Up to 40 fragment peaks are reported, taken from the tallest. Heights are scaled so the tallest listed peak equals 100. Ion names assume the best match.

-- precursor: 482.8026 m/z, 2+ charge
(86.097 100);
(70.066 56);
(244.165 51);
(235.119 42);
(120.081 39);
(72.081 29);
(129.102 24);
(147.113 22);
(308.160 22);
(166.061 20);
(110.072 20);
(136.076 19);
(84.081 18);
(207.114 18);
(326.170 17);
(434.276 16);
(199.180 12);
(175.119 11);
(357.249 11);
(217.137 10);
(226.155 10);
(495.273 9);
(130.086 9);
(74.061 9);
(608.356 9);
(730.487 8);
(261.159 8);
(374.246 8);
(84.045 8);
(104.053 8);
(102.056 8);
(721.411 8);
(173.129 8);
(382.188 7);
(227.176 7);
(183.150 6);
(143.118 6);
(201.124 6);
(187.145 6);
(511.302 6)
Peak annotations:
147.113	y1 +K
244.165	y2 +P
357.249	y3 +L
730.487	y6 +FII
434.276	y7(2+) +H
235.119	b2 +PH
382.188	b3 +F
495.273	b4 +I
608.356	b5 +I
129.102	y1-H2O
130.086	y1-NH3
226.155	y2-H2O
199.180	II-CO internal
227.176	II internal
261.159	FI internal
374.246	FII internal
511.302	HFII internal
70.066	imm. P
84.081	imm. K-NH3
86.097	imm. L/I
110.072	imm. H
120.081	imm. F
Top candidate: PHFIILPK
Probability: 0.99
Elemental formula: C49H77N11O9 | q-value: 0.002 | Measured neutral mass: 963.591 Da

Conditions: Digested with trypsin. MS2 spectra: HCD, acquired on Q Exactive HF-X.